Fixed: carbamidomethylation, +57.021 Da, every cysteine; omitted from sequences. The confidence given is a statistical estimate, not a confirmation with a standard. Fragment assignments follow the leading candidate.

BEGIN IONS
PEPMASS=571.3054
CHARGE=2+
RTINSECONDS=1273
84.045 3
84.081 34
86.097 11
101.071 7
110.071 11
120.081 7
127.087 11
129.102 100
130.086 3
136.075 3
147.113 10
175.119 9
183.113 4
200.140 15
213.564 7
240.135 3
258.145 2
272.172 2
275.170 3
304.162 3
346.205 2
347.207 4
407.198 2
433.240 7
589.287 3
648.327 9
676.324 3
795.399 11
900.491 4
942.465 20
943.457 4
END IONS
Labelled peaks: 147.113 = y1 +K; 275.170 = y2 +Q; 346.205 = y3 +A; 433.240 = y4 +S; 648.327 = y6 +SQ; 795.399 = y7 +F; 942.465 = y8 +F; 200.140 = b2 +AK; 347.207 = b3 +F; 129.102 = y1-H2O; 130.086 = y1-NH3; 258.145 = y2-NH3; 183.113 = b2-NH3; 84.045 = imm. Q-NH3; 84.081 = imm. K-NH3; 101.071 = imm. Q; 120.081 = imm. F
Shortlist:
1. AKFFSQSAQK - 0.99
Chemical formula: C52H80N14O15
Calculated monoisotopic mass: 1140.5928 Da
Explained intensity: 76%
Bond coverage: 7 of 9
Protein: Large ribosomal subunit protein uL15 (DPMN_008500, A0A9D4RZA9)
Protein's organism: Dreissena polymorpha

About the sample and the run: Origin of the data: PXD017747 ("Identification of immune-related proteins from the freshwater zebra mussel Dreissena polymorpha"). In terms of species, the sample is from Dreissena polymorpha. Proteolysis was carried out with trypsin. Instrument: Q Exactive HF.